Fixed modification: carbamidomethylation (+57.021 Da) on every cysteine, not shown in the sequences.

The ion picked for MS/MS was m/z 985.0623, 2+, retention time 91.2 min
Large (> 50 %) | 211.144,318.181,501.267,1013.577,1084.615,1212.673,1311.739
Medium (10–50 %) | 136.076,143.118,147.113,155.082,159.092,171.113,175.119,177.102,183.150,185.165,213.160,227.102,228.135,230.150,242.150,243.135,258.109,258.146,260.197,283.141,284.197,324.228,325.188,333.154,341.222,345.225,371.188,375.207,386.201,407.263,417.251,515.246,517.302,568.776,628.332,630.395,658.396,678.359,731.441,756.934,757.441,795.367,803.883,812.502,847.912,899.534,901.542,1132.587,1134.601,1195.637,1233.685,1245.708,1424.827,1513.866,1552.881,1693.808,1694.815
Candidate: GIFVQLVQANSPASLVGLR
Probability: 99%
Modified residues: none
Error: -2.8 ppm
Intensity explained: 36%
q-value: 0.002
Observed mass: 1968.110 Da
Termini: one end was not made by the enzyme
Assignments: 1212.67 (y12), 1084.62 (y11), 1311.74 (y13), 318.18 (b3), 1013.58 (y10), 812.50 (y8), 1424.83 (y14), 899.53 (y9), 1195.64 (y12-NH3), 345.23 (y3), 1552.88 (y15), 175.12 (y1), 417.25 (b4), 171.11 (b2), 658.40 (b6), 375.21 (int(FVQ)), 143.12 (a2), 630.40 (a6), 341.22 (int(VQL))

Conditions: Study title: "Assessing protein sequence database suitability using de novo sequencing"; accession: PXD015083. The study evaluates automated de novo peptide sequencing as a way to judge whether tandem mass spectra contain peptide spectra and whether a protein sequence database suits a sample from unsequenced species or mixed communities. Various samples were analysed, including human cells, nematodes, insects, cave bear bone, fish hydrogel and glacial silt; this run is the ampullae of Lorenzini hydrogel from a little skate. For digestion, trypsin was used. Fragmentation type: HCD.